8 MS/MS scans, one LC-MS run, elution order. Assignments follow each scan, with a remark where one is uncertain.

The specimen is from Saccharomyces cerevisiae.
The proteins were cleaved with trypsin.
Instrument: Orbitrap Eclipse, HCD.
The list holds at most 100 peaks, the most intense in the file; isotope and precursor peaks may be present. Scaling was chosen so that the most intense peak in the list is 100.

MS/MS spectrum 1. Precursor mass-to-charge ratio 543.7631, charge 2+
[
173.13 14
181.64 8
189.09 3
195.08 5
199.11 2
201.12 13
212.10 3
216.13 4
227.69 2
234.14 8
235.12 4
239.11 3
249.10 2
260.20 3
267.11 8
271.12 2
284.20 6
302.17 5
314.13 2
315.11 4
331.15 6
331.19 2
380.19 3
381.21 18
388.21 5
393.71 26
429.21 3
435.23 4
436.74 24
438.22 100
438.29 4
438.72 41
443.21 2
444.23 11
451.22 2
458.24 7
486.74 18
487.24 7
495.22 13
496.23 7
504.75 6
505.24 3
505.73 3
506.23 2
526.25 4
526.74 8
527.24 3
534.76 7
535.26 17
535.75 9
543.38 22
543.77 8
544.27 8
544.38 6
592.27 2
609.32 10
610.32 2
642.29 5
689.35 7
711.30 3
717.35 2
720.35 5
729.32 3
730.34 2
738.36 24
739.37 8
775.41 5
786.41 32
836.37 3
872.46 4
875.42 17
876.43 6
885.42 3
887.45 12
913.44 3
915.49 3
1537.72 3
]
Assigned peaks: 234.14 y2, 381.21 y3, 609.32 y5, 738.36 y6, 875.42 y7, 438.22 y7^2, 486.74 y8^2, 212.10 b2, 216.13 y2-18, 720.35 y6-18, 429.21 y7-18^2, 195.08 b2-17, 331.15 b3-18, 534.76 prec-18^2, 235.12 int(PH), 239.11 int(HE-28), 249.10 int(HE-18), 267.11 int(HE), 380.19 int(HEI), 495.22 int(HEID), 592.27 int(PHEID), 438.72 y7^2 iso1, 487.24 y8^2 iso1, 610.32 y5 iso1, 739.37 y6 iso1, 876.43 y7 iso1
Sequence: NPHEIDFSK, almost certain

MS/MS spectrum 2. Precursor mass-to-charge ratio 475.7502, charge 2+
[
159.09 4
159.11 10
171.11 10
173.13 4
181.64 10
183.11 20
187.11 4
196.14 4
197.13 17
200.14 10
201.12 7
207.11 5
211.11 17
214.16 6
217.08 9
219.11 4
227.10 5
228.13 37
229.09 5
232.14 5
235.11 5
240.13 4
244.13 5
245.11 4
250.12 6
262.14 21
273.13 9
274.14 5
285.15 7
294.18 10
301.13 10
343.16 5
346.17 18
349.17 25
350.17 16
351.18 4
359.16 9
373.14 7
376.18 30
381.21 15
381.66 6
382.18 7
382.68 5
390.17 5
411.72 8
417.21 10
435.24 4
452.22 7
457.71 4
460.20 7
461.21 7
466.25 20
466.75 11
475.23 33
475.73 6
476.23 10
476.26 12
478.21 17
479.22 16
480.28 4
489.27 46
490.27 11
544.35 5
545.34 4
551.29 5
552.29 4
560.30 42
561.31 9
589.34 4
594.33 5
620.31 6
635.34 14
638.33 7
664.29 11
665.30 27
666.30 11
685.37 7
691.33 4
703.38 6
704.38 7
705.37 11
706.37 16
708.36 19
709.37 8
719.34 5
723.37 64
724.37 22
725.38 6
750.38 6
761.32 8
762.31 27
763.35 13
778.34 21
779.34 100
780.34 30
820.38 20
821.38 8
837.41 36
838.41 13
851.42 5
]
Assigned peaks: 262.14 y2, 376.18 y3, 489.27 y4, 560.30 y5, 723.37 y6, 837.41 y7, 228.13 b2, 244.13 y2-18, 245.11 y2-17, 359.16 y3-17, 820.38 y7-17, 211.11 b2-17, 200.14 a2, 343.16 int(LND), 490.27 y4 iso1, 561.31 y5 iso1, 724.37 y6 iso1, 725.38 y6 iso2, 838.41 y7 iso1
Sequence: LNYALNDK, almost certain
Likely also present: GINWESDK (2+, m/z 474.72): 171.11 b2, 285.15 b3, 349.17 y3, 478.21 y4, 664.29 y5, 778.34 y6

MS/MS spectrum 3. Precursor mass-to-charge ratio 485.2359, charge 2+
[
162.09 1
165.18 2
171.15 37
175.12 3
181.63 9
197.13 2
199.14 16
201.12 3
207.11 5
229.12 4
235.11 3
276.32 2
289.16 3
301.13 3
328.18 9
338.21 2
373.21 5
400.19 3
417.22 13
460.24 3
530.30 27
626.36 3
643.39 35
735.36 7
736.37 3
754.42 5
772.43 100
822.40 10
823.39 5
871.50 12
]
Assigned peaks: 373.21 y3, 460.24 y4, 735.36 y6, 822.40 y7, 235.11 b2, 207.11 a2, 736.37 y6 iso1
Sequence: FSFQSPEK, highly likely

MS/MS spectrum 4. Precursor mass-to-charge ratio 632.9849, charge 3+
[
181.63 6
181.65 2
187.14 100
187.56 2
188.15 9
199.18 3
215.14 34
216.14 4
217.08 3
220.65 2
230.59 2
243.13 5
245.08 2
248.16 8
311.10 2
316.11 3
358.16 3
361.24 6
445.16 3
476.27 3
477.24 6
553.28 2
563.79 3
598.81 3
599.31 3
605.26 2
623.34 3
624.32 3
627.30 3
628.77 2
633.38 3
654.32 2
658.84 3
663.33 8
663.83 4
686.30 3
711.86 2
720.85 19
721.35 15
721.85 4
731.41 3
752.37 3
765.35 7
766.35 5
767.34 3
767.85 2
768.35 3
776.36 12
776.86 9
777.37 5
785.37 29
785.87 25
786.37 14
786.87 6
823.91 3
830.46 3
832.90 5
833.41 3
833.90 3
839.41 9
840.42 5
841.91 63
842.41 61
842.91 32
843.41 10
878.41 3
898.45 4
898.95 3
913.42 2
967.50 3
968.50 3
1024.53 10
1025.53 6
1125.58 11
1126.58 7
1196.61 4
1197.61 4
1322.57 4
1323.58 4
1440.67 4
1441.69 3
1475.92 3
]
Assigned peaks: 248.16 y2, 361.24 y3, 476.27 y4, 623.34 y5, 752.37 y6, 839.41 y7, 967.50 y8, 1024.53 y9, 1125.58 y10, 1196.61 y11, 598.81 y11^2, 663.33 y12^2, 1440.67 y13, 720.85 y13^2, 785.37 y14^2, 841.91 y15^2, 898.45 y16^2, 215.14 b2, 776.36 y14-18^2, 832.90 y15-18^2, 187.14 a2, 217.08 int(SE), 243.13 int(IE), 245.08 int(ED), 316.11 int(DEA), 358.16 int(IED), 445.16 int(EDEA), 188.15 a2 iso1, 216.14 b2 iso1, 599.31 y11^2 iso1, 663.83 y12^2 iso1, 721.35 y13^2 iso1, 721.85 y13^2 iso2, 776.86 y14-18^2 iso1, 777.37 y14-18^2 iso2, 785.87 y14^2 iso1, 786.37 y14^2 iso2, 786.87 y14^2 iso3, 833.41 y15-18^2 iso1, 840.42 y7 iso1, 842.41 y15^2 iso1, 842.91 y15^2 iso2, 843.41 y15^2 iso3, 898.95 y16^2 iso1, 1025.53 y9 iso1, 1126.58 y10 iso1, 1197.61 y11 iso1
Sequence: TLIEDEATGKSEFDLTK, almost certain

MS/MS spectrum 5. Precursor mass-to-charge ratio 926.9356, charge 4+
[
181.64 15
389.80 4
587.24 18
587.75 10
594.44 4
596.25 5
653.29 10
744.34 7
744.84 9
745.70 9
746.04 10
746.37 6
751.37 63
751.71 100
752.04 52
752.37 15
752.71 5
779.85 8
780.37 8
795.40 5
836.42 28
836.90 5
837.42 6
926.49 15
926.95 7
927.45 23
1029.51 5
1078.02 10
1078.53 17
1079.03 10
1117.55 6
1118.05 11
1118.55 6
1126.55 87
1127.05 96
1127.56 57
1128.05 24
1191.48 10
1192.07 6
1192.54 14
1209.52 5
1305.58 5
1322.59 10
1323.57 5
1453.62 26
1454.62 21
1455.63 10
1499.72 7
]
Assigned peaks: 836.42 y7, 1029.51 y19^2, 1078.02 y20^2, 1126.55 y21^2, 751.37 y21^3, 1192.07 y22^2, 1322.59 b13, 1453.62 b14, 1117.55 y21-18^2, 1118.05 y21-17^2, 1191.48 b12-18, 596.25 b12-18^2, 751.71 y21^3 iso1, 752.04 y21^3 iso2, 752.37 y21^3 iso3, 837.42 y7 iso1, 1078.53 y20^2 iso1, 1079.03 y20^2 iso2, 1118.55 y21-17^2 iso1, 1127.05 y21^2 iso1, 1127.56 y21^2 iso2, 1128.05 y21^2 iso3, 1454.62 b14 iso1, 1455.63 b14 iso2
Sequence: EDHPAPATESSSLMPPANTTATPLNSNHPSYNSIR, about even

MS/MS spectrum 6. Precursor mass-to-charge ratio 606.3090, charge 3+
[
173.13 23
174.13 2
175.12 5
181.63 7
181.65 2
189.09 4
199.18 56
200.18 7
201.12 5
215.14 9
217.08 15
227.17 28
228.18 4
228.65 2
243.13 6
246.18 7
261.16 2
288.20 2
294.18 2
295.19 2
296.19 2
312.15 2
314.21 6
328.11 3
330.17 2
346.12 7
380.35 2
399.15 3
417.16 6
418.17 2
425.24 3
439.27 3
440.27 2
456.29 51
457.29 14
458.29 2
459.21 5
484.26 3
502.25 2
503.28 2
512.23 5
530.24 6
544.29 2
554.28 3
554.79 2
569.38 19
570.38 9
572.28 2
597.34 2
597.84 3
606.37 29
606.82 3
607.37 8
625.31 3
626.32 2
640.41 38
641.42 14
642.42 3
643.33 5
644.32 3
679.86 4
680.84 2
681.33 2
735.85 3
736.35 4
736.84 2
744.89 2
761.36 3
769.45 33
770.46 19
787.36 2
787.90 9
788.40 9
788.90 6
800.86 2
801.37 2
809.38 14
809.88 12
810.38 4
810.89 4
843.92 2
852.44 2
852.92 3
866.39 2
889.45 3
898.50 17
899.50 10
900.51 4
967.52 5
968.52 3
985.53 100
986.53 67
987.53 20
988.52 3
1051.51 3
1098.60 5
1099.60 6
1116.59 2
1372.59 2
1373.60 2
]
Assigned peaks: 261.16 y2, 503.28 y4, 761.36 y6, 889.45 y7, 1116.59 y9, 679.86 y11^2, 787.90 y13^2, 852.44 y14^2, 243.13 b2, 330.17 b3, 459.21 b4, 985.53 y8-17, 843.92 y14-17^2, 312.15 b3-18, 554.28 b5-18, 215.14 a2, 328.11 int(ESE-18), 346.12 int(ESE), 788.40 y13^2 iso1, 788.90 y13^2 iso2, 986.53 y8-17 iso1, 987.53 y8-17 iso2
Sequence: LESEIENLKEELENK, almost certain

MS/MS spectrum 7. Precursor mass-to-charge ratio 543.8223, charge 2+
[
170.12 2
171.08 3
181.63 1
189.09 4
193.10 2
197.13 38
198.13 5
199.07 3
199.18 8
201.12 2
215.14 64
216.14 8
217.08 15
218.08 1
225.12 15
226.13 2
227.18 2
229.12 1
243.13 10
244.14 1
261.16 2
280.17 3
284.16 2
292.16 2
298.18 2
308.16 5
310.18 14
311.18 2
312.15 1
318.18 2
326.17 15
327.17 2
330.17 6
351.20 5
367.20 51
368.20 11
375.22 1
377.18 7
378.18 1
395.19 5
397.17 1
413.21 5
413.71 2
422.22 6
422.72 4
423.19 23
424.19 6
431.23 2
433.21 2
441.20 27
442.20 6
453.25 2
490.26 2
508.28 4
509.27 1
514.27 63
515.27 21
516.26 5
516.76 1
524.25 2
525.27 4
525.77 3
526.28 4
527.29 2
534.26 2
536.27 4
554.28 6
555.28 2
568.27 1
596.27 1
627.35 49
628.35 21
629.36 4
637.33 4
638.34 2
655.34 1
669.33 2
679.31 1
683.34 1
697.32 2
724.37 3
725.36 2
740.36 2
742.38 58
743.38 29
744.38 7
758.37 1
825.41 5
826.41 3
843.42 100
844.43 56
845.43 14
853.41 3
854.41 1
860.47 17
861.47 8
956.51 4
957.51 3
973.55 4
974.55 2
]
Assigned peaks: 375.22 y3, 860.47 y8, 973.55 y9, 227.18 b2, 199.18 a2, 861.47 y8 iso1, 974.55 y9 iso1
Sequence: IIGDLSLLDK, highly likely
Likely also present: ELTDLFGYK (2+, m/z 543.28): 243.13 b2, 310.18 y2, 367.20 y3, 514.27 y4, 627.35 y5, 742.38 y6, 843.42 y7, 956.51 y8

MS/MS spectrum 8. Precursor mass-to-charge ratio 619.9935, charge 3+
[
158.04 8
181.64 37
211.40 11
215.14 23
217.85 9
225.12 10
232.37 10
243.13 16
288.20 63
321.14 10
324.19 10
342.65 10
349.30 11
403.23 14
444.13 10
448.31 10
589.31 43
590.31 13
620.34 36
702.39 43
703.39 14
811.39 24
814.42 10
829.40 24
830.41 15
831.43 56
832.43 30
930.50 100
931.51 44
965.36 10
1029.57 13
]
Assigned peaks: 288.20 y2, 403.23 y3, 589.31 y4, 702.39 y5, 831.43 y6, 930.50 y7, 1029.57 y8, 243.13 b2, 829.40 b9, 225.12 b2-18, 324.19 b3-18, 811.39 b9-18, 215.14 a2, 590.31 y4 iso1, 830.41 b9 iso1, 832.43 y6 iso1, 931.51 y7 iso1
Sequence: ELVSGATNGVVELWDIR, almost certain